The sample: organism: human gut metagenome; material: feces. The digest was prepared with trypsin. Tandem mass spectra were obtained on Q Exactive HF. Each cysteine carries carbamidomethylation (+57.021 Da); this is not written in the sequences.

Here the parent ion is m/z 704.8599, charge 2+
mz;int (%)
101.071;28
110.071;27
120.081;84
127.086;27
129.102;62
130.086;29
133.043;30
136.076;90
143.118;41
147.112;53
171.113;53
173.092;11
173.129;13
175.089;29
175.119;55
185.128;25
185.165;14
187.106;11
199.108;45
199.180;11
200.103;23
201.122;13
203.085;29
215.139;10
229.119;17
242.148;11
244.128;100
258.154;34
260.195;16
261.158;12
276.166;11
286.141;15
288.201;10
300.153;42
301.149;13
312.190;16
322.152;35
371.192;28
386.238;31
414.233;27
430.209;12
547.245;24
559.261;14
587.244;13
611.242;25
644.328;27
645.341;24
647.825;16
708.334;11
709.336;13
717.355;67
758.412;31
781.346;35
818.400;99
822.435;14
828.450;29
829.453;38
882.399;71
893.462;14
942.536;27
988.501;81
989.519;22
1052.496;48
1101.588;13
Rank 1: SGVLGITGISSDM(+15.99)R, confident
Elemental formula: C57H101N17O22S
Mass error: +1.8 ppm
Share of listed intensity explained: 38%
Bond coverage: 8 of 13
Peak labels: 175.119 = y1+ | 244.128 = b3+ | 258.154 = y2-CH4SO+ | 322.152 = y2+ | 386.238 = a5+ | 414.233 = b5+ | 547.245 = y5-CH4SO+ | 611.242 = y5+ | 717.355 = y7-CH4SO+ | 781.346 = y7+ | 818.400 = y8-CH4SO+ | 882.399 = y8+ | 988.501 = y10-CH4SO+ | 989.519 = y10-CH4SO+ M+1 | 1052.496 = y10+ | 1101.588 = y11-CH4SO+